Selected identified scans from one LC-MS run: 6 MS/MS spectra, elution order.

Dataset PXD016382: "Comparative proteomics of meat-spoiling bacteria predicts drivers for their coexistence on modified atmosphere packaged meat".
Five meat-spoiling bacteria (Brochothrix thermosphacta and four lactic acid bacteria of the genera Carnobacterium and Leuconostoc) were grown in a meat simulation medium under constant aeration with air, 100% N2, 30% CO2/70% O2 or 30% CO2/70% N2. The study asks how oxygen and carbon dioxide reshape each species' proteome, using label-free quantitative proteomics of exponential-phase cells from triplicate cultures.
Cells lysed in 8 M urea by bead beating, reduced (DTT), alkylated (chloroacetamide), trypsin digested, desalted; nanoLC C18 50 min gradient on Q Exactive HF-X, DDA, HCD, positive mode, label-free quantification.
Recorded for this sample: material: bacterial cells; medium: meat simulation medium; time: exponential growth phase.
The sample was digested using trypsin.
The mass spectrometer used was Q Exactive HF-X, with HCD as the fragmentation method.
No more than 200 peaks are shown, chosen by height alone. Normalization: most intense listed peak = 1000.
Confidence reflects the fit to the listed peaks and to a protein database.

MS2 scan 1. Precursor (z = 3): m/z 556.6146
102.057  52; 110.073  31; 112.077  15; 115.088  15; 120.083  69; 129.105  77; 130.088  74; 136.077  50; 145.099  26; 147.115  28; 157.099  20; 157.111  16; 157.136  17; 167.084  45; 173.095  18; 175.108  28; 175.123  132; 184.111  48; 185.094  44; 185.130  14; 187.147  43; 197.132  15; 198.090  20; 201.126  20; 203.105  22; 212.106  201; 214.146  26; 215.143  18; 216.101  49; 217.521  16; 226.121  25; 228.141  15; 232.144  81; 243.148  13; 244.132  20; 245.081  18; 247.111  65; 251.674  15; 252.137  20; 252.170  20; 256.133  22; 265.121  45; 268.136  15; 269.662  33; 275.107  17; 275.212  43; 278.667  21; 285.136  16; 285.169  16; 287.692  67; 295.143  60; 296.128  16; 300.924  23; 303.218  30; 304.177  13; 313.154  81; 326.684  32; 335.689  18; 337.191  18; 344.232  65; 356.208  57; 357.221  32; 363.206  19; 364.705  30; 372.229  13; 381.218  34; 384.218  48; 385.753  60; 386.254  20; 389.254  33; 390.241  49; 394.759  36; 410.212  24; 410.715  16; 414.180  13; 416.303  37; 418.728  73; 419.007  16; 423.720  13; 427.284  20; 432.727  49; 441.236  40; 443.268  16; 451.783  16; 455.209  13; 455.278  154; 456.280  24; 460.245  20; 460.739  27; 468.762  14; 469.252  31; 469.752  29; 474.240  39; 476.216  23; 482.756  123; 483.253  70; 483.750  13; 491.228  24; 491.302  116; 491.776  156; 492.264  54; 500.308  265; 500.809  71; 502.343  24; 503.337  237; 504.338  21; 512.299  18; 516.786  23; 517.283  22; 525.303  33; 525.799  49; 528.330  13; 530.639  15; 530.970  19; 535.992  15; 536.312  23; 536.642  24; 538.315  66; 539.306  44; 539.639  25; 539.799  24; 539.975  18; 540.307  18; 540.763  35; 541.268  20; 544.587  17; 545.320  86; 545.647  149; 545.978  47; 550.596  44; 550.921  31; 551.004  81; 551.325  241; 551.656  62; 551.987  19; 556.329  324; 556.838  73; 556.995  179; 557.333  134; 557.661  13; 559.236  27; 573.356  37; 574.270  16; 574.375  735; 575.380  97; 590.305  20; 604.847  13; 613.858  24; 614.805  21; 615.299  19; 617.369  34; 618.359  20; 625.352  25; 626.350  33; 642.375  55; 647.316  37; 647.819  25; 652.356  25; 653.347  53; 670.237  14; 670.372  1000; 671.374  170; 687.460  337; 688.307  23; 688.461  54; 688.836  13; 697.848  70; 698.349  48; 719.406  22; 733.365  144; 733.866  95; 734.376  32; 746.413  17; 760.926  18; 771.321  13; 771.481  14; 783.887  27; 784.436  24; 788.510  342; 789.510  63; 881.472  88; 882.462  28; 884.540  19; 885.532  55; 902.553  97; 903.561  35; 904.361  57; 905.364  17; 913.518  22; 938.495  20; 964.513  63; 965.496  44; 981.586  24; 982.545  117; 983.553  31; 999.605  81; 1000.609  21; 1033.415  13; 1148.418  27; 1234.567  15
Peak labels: imm(E) = 102.057 | imm(Y) = 136.077 | y1-H2O+ = 157.111 | a2+ = 175.108 | y1+ = 175.123 | b2-H2O+ = 185.094 | b2+ = 203.105 | y2+ = 232.144 | b3-H2O+ = 256.133 | y5++ = 296.128 | y4+ = 476.216 | y8++ = 491.228 | y9++ = 540.763 | y9++ isotope = 541.268 | y10++ = 590.305 | y11++ = 647.316 | y11++ isotope = 647.819 | y12-H2O++ = 688.836 | y12++ = 697.848 | y12++ isotope = 698.349 | y13++ = 733.365 | y13++ isotope = 733.866 | y14++ = 783.887
Likeliest peptide: TTATNVVAYRDEN(deam)GR 85%

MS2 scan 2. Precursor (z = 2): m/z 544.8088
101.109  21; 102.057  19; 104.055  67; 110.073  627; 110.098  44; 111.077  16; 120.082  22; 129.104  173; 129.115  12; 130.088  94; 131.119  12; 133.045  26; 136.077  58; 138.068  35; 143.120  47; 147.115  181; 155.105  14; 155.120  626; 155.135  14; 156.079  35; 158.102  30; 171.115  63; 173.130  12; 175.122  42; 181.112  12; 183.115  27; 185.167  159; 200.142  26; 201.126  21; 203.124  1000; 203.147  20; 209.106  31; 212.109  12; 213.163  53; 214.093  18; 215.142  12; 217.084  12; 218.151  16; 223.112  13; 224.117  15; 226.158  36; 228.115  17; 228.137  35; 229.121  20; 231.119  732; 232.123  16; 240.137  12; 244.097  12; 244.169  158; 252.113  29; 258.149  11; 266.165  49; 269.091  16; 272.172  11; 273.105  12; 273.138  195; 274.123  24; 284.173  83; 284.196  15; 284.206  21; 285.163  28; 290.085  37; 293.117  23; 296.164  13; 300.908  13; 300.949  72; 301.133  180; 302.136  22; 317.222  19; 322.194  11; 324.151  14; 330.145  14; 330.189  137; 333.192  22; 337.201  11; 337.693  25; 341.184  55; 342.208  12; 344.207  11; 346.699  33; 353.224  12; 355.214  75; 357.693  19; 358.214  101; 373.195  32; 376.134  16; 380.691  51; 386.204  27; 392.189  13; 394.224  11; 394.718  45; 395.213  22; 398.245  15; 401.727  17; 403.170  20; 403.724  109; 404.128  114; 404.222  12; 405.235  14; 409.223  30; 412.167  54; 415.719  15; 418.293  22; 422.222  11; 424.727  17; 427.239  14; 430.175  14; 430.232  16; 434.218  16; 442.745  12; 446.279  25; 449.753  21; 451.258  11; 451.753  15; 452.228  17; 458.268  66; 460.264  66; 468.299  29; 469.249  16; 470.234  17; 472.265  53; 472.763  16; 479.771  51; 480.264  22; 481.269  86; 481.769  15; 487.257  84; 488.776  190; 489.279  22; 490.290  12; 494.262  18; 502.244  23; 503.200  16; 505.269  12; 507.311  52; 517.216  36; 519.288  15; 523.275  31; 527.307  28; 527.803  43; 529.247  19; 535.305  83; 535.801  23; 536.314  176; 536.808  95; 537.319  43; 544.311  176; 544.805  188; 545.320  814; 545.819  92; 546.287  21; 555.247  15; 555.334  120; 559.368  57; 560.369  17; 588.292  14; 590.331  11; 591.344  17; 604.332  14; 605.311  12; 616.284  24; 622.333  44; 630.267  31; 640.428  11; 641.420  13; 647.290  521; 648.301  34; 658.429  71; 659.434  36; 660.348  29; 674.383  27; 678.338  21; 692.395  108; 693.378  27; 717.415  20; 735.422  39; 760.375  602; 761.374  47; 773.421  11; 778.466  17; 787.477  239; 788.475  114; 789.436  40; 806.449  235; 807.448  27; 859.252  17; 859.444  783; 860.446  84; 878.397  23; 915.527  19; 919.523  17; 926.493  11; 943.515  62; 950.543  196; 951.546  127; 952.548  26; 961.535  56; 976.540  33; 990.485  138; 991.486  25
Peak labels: imm(E) = 102.057 | imm(H) = 110.073 | imm(H) isotope = 111.077 | imm(R) = 129.115 | imm(Y) = 136.077 | y1+ = 175.122 | a2+ = 273.138 | b2+ = 301.133 | b2+ isotope = 302.136 | y3+ = 333.192 | b3-H2O+ = 412.167 | b3+ = 430.175 | y4+ = 446.279 | b4+ = 529.247 | parent-H2O++ = 535.305 | parent-H2O++ isotope = 535.801 | y5+ = 559.368 | y5+ isotope = 560.369 | y6-H2O+ = 640.428 | y6+ = 658.429 | y6+ isotope = 659.434 | y7+ = 787.477 | y7+ isotope = 788.475 | y8+ = 950.543 | y8+ isotope = 951.546 | y8+ 2nd isotope = 952.548
Likeliest peptide: HYEVLIASR isolated at M+1 85%

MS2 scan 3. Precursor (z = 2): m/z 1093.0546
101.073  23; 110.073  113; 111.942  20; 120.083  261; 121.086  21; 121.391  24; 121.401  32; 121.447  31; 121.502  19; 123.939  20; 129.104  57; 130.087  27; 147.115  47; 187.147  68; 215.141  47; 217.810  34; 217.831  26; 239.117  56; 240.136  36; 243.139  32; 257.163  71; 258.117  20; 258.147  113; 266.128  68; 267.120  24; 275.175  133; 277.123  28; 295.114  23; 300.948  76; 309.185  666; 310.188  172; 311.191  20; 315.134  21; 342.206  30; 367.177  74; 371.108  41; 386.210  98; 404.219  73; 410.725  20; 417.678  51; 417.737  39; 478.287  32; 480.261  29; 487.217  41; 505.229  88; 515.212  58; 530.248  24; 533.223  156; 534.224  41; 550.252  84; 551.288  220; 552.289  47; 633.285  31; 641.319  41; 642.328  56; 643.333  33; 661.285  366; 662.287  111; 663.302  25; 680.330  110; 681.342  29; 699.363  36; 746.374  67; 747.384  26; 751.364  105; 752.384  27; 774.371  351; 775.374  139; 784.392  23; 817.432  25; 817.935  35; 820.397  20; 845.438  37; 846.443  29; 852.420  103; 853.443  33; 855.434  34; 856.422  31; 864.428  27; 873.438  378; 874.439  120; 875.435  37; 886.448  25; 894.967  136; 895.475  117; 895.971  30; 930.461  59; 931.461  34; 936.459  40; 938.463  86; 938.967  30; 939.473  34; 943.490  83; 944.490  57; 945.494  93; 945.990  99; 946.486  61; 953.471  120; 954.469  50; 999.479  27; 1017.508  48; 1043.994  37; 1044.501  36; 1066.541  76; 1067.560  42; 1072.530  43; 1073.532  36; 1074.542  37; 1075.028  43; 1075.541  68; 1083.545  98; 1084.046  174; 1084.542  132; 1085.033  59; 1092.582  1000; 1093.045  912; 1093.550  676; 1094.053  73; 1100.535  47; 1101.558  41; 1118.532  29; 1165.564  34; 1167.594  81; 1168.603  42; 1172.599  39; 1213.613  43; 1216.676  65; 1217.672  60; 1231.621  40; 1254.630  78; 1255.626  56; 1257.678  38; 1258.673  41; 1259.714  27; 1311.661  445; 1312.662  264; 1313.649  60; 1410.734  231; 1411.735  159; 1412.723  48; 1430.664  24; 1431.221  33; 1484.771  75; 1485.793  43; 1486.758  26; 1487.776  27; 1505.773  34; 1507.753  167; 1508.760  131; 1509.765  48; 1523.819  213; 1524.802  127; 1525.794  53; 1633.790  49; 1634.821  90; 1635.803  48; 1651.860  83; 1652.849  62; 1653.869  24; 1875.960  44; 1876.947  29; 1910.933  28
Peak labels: imm(Q) = 101.073 | imm(H) = 110.073 | imm(F) = 120.083 | imm(F) isotope = 121.086 | y1-H2O+ = 129.104 | y1-NH3+ = 130.087 | y1+ = 147.115 | internal TL-CO = 187.147 | internal TL = 215.141 | internal TH = 239.117 | y2-H2O+ = 257.163 | y2-NH3+ = 258.147 | internal HQ = 266.128 | a2+ = 267.120 | y2+ = 275.175 | internal EF = 277.123 | b2+ = 295.114 | internal THQ = 367.177 | y3-H2O+ = 386.210 | y3+ = 404.219 | internal THQL = 480.261 | a4+ = 505.229 | b4-H2O+ = 515.212 | b4+ = 533.223 | internal EFEQ = 534.224 | y4+ = 551.288 | y4+ isotope = 552.289 | a5+ = 633.285 | b5+ = 661.285 | b5+ isotope = 662.287 | y5-NH3+ = 663.302 | y5+ = 680.330 | a6+ = 746.374 | a6+ isotope = 747.384 | y6+ = 751.364 | b6+ = 774.371 | b6+ isotope = 775.374 | y15-H2O++ = 817.432 | y15-NH3++ = 817.935 | a7+ = 845.438 | a7+ isotope = 846.443 | y7+ = 852.420 | b7-H2O+ = 855.434 | b7-NH3+ = 856.422 | b7+ = 873.438 | b7+ isotope = 874.439 | b7+ 2nd isotope = 875.435 | y16-NH3++ = 886.448 | y16++ = 894.967 | y16++ isotope = 895.475 | y16++ 2nd isotope = 895.971 | b8+ = 930.461 | b8+ isotope = 931.461 | y8-NH3+ = 936.459 | y17++ = 945.494 | y17++ isotope = 945.990 | y17++ 2nd isotope = 946.486 | y8+ = 953.471 | y8+ isotope = 954.469 | b9-H2O+ = 999.479 | b9+ = 1017.508 | y9+ = 1066.541 | parent-H2O++ = 1083.545 | parent-NH3++ = 1084.046 | parent-NH3++ isotope = 1084.542 | b10-H2O+ = 1100.535 | b10+ = 1118.532 | y10+ = 1167.594 | y10+ isotope = 1168.603 | b11-H2O+ = 1213.613 | b11+ = 1231.621 | y11+ = 1254.630 | y11+ isotope = 1255.626 | y12+ = 1311.661 | y12+ isotope = 1312.662 | y13+ = 1410.734 | y13+ isotope = 1411.735 | b14-H2O+ = 1486.758 | y14-H2O+ = 1505.773 | y14+ = 1523.819 | b15+ = 1633.790 | y15-NH3+ = 1634.821 | y15+ = 1651.860
Likeliest peptide: MYTHQLVGSTLTTAEFEQK isolated at M+1 99%

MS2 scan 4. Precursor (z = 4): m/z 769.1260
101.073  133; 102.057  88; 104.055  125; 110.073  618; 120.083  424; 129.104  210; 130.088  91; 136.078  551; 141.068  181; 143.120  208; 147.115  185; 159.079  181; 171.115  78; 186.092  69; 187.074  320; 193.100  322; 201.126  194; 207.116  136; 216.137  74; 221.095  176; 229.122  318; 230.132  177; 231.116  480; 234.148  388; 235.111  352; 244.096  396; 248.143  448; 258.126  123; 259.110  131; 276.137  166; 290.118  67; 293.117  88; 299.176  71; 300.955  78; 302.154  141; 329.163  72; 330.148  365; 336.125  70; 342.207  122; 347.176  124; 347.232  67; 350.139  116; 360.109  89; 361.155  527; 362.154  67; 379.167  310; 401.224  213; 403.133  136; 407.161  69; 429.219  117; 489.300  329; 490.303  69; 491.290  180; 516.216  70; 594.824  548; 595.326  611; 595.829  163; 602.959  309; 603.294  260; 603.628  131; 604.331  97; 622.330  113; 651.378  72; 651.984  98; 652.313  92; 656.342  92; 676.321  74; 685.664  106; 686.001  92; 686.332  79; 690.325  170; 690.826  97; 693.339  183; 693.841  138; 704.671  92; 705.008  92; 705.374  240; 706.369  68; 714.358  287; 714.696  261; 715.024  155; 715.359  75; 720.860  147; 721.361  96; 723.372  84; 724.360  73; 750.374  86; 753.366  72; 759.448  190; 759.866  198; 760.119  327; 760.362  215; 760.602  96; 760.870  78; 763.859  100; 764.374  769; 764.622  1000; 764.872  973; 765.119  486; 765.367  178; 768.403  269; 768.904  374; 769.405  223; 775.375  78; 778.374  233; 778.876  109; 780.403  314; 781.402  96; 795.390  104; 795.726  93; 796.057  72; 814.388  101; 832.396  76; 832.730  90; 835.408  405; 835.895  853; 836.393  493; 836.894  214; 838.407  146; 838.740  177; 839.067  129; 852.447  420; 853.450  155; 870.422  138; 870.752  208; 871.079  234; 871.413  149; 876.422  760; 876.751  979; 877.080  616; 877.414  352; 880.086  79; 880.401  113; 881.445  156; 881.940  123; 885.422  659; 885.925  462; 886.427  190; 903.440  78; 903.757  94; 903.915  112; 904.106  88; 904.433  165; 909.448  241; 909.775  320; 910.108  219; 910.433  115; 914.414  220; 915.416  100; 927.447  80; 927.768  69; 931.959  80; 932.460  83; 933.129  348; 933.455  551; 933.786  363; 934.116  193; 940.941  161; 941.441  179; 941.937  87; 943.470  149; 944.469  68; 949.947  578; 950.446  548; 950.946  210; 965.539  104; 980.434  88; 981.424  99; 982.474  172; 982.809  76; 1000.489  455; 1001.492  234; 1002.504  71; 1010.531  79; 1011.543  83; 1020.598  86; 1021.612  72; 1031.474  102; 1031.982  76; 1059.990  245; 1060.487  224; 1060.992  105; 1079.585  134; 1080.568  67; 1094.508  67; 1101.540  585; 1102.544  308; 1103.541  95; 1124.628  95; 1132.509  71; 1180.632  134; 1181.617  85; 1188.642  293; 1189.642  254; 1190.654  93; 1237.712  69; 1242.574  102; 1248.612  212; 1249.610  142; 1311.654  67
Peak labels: a1+ = 101.073 | imm(E) = 102.057 | imm(M) = 104.055 | imm(H) = 110.073 | imm(F) = 120.083 | y1-H2O+ = 129.104 | y1-NH3+ = 130.088 | imm(Y) = 136.078 | internal TG-H2O = 141.068 | internal AV-CO = 143.120 | y1+ = 147.115 | internal TG = 159.079 | internal AV = 171.115 | internal GY-CO = 193.100 | internal SI = 201.126 | y2-H2O+ = 216.137 | internal GY = 221.095 | y2+ = 234.148 | internal NE = 244.096 | a2+ = 248.143 | b2-H2O+ = 258.126 | b2-NH3+ = 259.110 | b2+ = 276.137 | b3-H2O+ = 329.163 | b3-NH3+ = 330.148 | b3+ = 347.176 | y3+ = 347.232 | internal TGYG = 379.167 | b4-NH3+ = 429.219 | y5+ = 491.290 | y6+ = 622.330 | y13++ = 693.339 | y13++ isotope = 693.841 | y7-H2O+ = 705.374 | y19+++ = 714.358 | y19+++ isotope = 714.696 | y19+++ 2nd isotope = 715.024 | y19+++ 3rd isotope = 715.359 | parent-H2O++++ = 764.374 | parent-NH3++++ = 764.622 | parent-NH3++++ isotope = 764.872 | parent-NH3++++ 2nd isotope = 765.119 | parent-NH3++++ 3rd isotope = 765.367 | y8+ = 780.403 | y8+ isotope = 781.402 | y21+++ = 795.390 | y21+++ isotope = 795.726 | y21+++ 2nd isotope = 796.057 | b14-H2O++ = 835.408 | b14-NH3++ = 835.895 | b14-NH3++ isotope = 836.393 | b14-NH3++ 2nd isotope = 836.894 | y22+++ = 838.407 | y22+++ isotope = 838.740 | y22+++ 2nd isotope = 839.067 | y23+++ = 876.422 | y23+++ isotope = 876.751 | y23+++ 2nd isotope = 877.080 | y23+++ 3rd isotope = 877.414 | b15-NH3++ = 904.433 | y24+++ = 909.448 | y24+++ isotope = 909.775 | y24+++ 2nd isotope = 910.108 | b8-H2O+ = 914.414 | b8-H2O+ isotope = 915.416 | y25+++ = 933.129 | y9+ = 943.470 | y9+ isotope = 944.469 | y10-H2O+ = 982.474 | y10+ = 1000.489 | y10+ isotope = 1001.492 | y10+ 2nd isotope = 1002.504 | y11+ = 1101.540 | y11+ isotope = 1102.544 | y11+ 2nd isotope = 1103.541 | y12+ = 1248.612 | y12+ isotope = 1249.610
Likeliest peptide: QFAVNEQDVREEIEHFTGYGTMGSISK isolated at M+1 95%

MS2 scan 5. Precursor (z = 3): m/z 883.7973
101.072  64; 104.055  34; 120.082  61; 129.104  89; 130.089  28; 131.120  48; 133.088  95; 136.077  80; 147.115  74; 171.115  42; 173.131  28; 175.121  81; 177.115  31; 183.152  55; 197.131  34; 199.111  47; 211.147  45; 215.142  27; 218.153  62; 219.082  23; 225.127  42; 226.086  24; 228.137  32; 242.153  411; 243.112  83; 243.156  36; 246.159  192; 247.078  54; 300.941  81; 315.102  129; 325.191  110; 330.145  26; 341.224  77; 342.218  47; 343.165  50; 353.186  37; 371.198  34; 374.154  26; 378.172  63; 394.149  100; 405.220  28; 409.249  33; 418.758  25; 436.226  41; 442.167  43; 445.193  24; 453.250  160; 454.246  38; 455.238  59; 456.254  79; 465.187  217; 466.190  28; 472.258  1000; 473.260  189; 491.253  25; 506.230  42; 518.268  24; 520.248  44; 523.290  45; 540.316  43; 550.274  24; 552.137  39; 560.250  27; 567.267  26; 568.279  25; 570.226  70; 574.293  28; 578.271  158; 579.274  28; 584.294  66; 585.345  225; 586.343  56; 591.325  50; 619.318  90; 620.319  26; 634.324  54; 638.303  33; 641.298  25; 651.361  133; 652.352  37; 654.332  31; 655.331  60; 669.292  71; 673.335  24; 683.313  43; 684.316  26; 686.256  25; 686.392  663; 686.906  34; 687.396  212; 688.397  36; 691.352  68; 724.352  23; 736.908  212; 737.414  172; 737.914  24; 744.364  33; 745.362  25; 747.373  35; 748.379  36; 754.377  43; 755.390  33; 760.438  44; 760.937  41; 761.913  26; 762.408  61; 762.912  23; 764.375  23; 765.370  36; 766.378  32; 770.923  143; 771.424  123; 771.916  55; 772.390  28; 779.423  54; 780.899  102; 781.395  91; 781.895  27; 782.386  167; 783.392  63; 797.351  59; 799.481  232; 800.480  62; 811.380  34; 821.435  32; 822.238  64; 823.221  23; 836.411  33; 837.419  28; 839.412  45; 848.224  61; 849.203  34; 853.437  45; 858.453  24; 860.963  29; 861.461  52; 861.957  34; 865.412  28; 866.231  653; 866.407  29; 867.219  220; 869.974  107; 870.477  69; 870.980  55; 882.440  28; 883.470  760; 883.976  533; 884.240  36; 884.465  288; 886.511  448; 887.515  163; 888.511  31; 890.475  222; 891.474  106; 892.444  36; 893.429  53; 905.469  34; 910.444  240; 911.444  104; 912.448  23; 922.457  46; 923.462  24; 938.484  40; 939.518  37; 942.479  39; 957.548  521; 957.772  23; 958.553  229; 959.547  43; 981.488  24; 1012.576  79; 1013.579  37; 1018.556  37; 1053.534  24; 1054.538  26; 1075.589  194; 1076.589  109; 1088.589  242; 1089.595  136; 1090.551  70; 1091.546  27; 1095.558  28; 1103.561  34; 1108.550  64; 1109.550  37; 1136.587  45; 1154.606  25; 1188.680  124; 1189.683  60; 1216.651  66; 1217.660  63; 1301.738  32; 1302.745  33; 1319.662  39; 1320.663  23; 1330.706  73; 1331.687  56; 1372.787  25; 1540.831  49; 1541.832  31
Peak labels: imm(Q) = 101.072 | imm(M) = 104.055 | imm(Y) = 136.077 | internal PT-CO = 171.115 | y1+ = 175.121 | internal PL-CO = 183.152 | internal IT-H2O = 197.131 | internal PT = 199.111 | internal PL = 211.147 | internal IT = 215.142 | b2-NH3+ = 225.127 | internal QV = 228.137 | b2+ = 242.153 | internal NQ = 243.112 | b2+ isotope = 243.156 | y2+ = 246.159 | internal PLN = 325.191 | b3+ = 341.224 | internal QVD = 343.165 | internal NQM = 374.154 | internal VDY = 378.172 | internal PTPL = 409.249 | internal DYY = 442.167 | internal NQMA = 445.193 | internal PLNQ = 453.250 | y4-H2O+ = 454.246 | b4+ = 456.254 | y4+ = 472.258 | y4+ isotope = 473.260 | internal QVDY = 506.230 | internal PLNQM = 584.294 | y5+ = 585.345 | y5+ isotope = 586.343 | a5+ = 591.325 | b5+ = 619.318 | b5+ isotope = 620.319 | internal PLNQMA = 655.331 | y6+ = 686.392 | y6+ isotope = 687.396 | y6+ 2nd isotope = 688.397 | y14-H2O++ = 761.913 | y14-NH3++ = 762.408 | y14-NH3++ isotope = 762.912 | b6-H2O+ = 764.375 | y14++ = 770.923 | y14++ isotope = 771.424 | b6+ = 782.386 | b6+ isotope = 783.392 | y7+ = 799.481 | y7+ isotope = 800.480 | b7+ = 839.412 | y16-H2O++ = 860.963 | y16-NH3++ = 861.461 | y16-NH3++ isotope = 861.957 | y16++ = 869.974 | y16++ isotope = 870.477 | y16++ 2nd isotope = 870.980 | parent+++ = 883.470 | y8+ = 886.511 | y8+ isotope = 887.515 | y8+ 2nd isotope = 888.511 | b8+ = 910.444 | b8+ isotope = 911.444 | b8+ 2nd isotope = 912.448 | y9+ = 957.548 | y9+ isotope = 958.553 | y10+ = 1088.589 | y10+ isotope = 1089.595 | b10+ = 1108.550 | b10+ isotope = 1109.550 | y11+ = 1216.651 | y11+ isotope = 1217.660 | y12+ = 1330.706 | y14+ = 1540.831 | y14+ isotope = 1541.832
Likeliest peptide: IQVDYYGAPTPLNQMASITIPEAR isolated at M+1 99%

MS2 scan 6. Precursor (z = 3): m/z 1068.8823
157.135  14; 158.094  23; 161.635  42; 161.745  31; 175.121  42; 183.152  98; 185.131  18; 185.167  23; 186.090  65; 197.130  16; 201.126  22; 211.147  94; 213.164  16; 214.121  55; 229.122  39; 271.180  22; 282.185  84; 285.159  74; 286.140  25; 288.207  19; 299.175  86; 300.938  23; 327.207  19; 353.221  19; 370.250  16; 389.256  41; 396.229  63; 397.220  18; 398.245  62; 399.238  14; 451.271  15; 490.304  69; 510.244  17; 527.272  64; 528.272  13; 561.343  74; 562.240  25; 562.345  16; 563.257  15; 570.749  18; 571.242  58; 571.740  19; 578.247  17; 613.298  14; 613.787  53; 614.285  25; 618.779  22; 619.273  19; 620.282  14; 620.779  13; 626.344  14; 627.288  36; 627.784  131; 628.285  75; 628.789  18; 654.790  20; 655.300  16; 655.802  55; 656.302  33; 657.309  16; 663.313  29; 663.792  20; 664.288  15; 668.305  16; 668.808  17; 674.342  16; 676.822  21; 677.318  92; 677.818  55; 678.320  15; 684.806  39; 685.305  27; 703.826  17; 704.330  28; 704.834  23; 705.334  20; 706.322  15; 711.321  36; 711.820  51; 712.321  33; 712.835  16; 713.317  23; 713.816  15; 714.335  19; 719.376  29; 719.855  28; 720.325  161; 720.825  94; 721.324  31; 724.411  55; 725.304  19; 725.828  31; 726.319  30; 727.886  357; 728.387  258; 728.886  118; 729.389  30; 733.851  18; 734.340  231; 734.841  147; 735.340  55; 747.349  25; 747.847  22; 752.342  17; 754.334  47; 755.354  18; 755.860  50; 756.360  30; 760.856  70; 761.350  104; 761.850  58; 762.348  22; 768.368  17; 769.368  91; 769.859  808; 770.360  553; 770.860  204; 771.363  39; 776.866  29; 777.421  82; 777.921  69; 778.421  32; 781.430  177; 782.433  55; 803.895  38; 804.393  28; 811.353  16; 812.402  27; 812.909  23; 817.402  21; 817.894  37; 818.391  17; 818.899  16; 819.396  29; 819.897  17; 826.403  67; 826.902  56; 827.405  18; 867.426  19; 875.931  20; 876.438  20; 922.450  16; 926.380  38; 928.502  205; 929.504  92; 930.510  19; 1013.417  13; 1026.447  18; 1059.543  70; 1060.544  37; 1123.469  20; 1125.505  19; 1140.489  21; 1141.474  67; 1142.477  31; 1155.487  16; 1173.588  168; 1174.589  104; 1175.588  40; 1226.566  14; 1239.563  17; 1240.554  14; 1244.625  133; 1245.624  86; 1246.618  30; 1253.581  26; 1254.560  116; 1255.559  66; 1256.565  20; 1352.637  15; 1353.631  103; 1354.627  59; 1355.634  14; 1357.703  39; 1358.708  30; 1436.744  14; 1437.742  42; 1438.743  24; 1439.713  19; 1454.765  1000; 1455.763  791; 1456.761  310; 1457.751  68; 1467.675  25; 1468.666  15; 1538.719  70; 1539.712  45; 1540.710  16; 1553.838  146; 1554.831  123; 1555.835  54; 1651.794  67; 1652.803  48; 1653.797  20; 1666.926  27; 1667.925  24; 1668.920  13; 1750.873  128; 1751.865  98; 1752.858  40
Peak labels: internal AI-CO = 157.135 | y1-NH3+ = 158.094 | y1+ = 175.121 | internal PL-CO = 183.152 | internal AI = 185.131 | internal IV-CO = 185.167 | internal NA = 186.090 | internal VP = 197.130 | a2+ = 201.126 | internal PL = 211.147 | internal IV = 213.164 | internal VN = 214.121 | b2+ = 229.122 | y2-NH3+ = 271.180 | internal PLA = 282.185 | internal VNA = 285.159 | b3+ = 286.140 | y2+ = 288.207 | internal NAI = 299.175 | internal IVN = 327.207 | y3+ = 389.256 | internal PLAN = 396.229 | internal IVNA = 398.245 | y4+ = 490.304 | internal PLANM = 527.272 | internal PLANM isotope = 528.272 | y5+ = 561.343 | b11-H2O++ = 562.240 | y5+ isotope = 562.345 | b11++ = 571.242 | b11++ isotope = 571.740 | b12-H2O++ = 618.779 | b12-NH3++ = 619.273 | b12++ = 627.784 | b12++ isotope = 628.285 | b12++ 2nd isotope = 628.789 | b13-NH3++ = 668.808 | internal PLANMF = 674.342 | b13++ = 677.318 | b13++ isotope = 677.818 | b13++ 2nd isotope = 678.320 | y13-NH3++ = 719.376 | y6+ = 724.411 | b14-NH3++ = 725.828 | y13++ = 727.886 | y13++ isotope = 728.387 | y13++ 2nd isotope = 728.886 | y13++ 3rd isotope = 729.389 | b14++ = 734.340 | b14++ isotope = 734.841 | b14++ 2nd isotope = 735.340 | b7+ = 754.334 | b15-H2O++ = 760.856 | b15-NH3++ = 761.350 | b15-NH3++ isotope = 761.850 | b15-NH3++ 2nd isotope = 762.348 | b15++ = 769.859 | b15++ isotope = 770.360 | b15++ 2nd isotope = 770.860 | b15++ 3rd isotope = 771.363 | y14++ = 777.421 | y14++ isotope = 777.921 | y14++ 2nd isotope = 778.421 | y7+ = 781.430 | y7+ isotope = 782.433 | b8+ = 811.353 | b16-H2O++ = 817.402 | b16-NH3++ = 817.894 | b16-NH3++ isotope = 818.391 | b16-NH3++ 2nd isotope = 818.899 | b16-NH3++ 3rd isotope = 819.396 | b16++ = 826.403 | b16++ isotope = 826.902 | b16++ 2nd isotope = 827.405 | b17-NH3++ = 867.426 | b17++ = 875.931 | b17++ isotope = 876.438 | b9+ = 926.380 | y8+ = 928.502 | y8+ isotope = 929.504 | y8+ 2nd isotope = 930.510 | b10+ = 1013.417 | y9+ = 1059.543 | y9+ isotope = 1060.544 | b11-H2O+ = 1123.469 | b11+ = 1141.474 | b11+ isotope = 1142.477 | y10+ = 1173.588 | y10+ isotope = 1174.589 | y10+ 2nd isotope = 1175.588 | a12+ = 1226.566 | y11+ = 1244.625 | y11+ isotope = 1245.624 | y11+ 2nd isotope = 1246.618 | b12+ = 1254.560 | b12+ isotope = 1255.559 | b12+ 2nd isotope = 1256.565 | b13+ = 1353.631 | b13+ isotope = 1354.627 | b13+ 2nd isotope = 1355.634 | y12+ = 1357.703 | y12+ isotope = 1358.708 | y13-H2O+ = 1436.744 | y13-NH3+ = 1437.742 | y13-NH3+ isotope = 1438.743 | y13+ = 1454.765 | y13+ isotope = 1455.763 | y13+ 2nd isotope = 1456.761 | b14+ = 1467.675 | b15+ = 1538.719 | b15+ isotope = 1539.712 | b15+ 2nd isotope = 1540.710 | y14+ = 1553.838 | y14+ isotope = 1554.831 | y14+ 2nd isotope = 1555.835 | b16+ = 1651.794 | b16+ isotope = 1652.803 | b16+ 2nd isotope = 1653.797 | y15+ = 1666.926 | y15+ isotope = 1667.925 | y15+ 2nd isotope = 1668.920 | b17+ = 1750.873 | b17+ isotope = 1751.865 | b17+ 2nd isotope = 1752.858
Likeliest peptide: VEGMEAHGN(deam)SQIVNAIVPLANMFGYATTLR 95%